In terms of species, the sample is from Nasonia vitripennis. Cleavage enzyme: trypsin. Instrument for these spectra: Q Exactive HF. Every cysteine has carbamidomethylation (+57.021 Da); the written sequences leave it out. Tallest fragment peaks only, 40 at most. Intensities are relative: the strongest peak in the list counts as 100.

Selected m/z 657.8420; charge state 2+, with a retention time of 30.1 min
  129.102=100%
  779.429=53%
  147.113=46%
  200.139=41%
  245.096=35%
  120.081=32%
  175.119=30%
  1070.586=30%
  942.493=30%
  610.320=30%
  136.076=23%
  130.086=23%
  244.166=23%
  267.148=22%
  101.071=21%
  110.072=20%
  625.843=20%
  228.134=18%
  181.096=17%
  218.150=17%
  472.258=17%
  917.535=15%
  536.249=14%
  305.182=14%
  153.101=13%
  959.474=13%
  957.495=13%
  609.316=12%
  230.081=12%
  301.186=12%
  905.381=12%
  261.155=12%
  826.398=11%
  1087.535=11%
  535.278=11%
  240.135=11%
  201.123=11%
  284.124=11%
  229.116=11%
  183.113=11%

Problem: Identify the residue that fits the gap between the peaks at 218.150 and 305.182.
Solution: The spacing of 87.032 matches serine (S), whose residue mass is 87.032.

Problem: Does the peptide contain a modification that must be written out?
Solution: Yes. Present: oxidation on M2.

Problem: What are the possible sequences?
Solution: PM(ox)KYPYTLSAK, confident, 99%

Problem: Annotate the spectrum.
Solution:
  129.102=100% y1-18
  779.429=53% y7
  147.113=46% y1
  200.139=41% y2-18
  245.096=35% b2
  120.081=32% unassigned
  175.119=30% unassigned
  1070.586=30% y9
  942.493=30% y8
  610.320=30% unassigned
  136.076=23% imm Y
  130.086=23% y1-17
  244.166=23% unassigned
  267.148=22% unassigned
  101.071=21% unassigned
  110.072=20% unassigned
  625.843=20% p-64(2+)
  228.134=18% unassigned
  181.096=17% b2-64
  218.150=17% y2
  472.258=17% b4-64
  917.535=15% unassigned
  536.249=14% b4
  305.182=14% y3
  153.101=13% unassigned
  959.474=13% unassigned
  957.495=13% unassigned
  609.316=12% y10(2+)
  230.081=12% unassigned
  301.186=12% unassigned
  905.381=12% unassigned
  261.155=12% unassigned
  826.398=11% unassigned
  1087.535=11% unassigned
  535.278=11% unassigned
  240.135=11% unassigned
  201.123=11% y2-17
  284.124=11% unassigned
  229.116=11% unassigned
  183.113=11% unassigned